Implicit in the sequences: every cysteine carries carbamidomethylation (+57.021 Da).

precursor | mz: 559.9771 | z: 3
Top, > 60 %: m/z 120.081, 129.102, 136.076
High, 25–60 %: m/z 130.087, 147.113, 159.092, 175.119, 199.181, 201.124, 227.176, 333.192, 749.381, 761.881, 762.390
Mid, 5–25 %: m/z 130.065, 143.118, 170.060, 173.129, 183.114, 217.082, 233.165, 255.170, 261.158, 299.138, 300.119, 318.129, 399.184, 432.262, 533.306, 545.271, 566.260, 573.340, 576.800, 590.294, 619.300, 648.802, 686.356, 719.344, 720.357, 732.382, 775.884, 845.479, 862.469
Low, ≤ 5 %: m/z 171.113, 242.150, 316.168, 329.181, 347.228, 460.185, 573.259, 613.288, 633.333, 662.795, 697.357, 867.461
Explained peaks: 147.113 = y1 | 333.192 = y2 | 432.262 = y3 | 533.306 = y4 | 749.381 = y6 | 862.469 = y7 | 573.340 = y10^2+ | 261.158 = b2 | 590.294 = b6 | 129.102 = y1-18 | 130.087 = y1-17 | 316.168 = y2-17 | 573.259 = b6-17 | 686.356 = b7-17 | 233.165 = a2 | 143.118 = internal GI-28 | 171.113 = internal GI | 173.129 = internal LS-28 | 183.114 = internal LS-18 | 199.181 = internal IL-28 | 201.124 = internal LS | 217.082 = internal SE | 227.176 = internal IL | 242.150 = internal AGI | 300.119 = internal SET-18 | 318.129 = internal SET | 329.181 = internal SAGI | 120.081 = F immonium | 159.092 = W immonium
First choice: IFNSAGILLSETVWK, firm
Chemical formula: C79H124N18O22 | Monoisotopic mass: 1676.9138 Da | Precursor mass error: -2.6 ppm | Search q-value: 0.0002 | Neutral mass: 1676.909 Da | Order taken from the database: I1-F2, N3-A5, S10-E11

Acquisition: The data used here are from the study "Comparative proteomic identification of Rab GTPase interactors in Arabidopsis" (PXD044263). The origin of the sample is Arabidopsis thaliana. Recorded for this sample: strain: Col-0; material: roots; treatment: naphthyl acetic acid; dose: 5 µM; time: 3 days after treatment (17 days growth); medium: 0.3x Murashige and Skoog, 1% sucrose, liquid; extract: anti-GFP co-immunoprecipitation of crosslinked microsomes. Proteolysis: trypsin. Spectra from Q Exactive.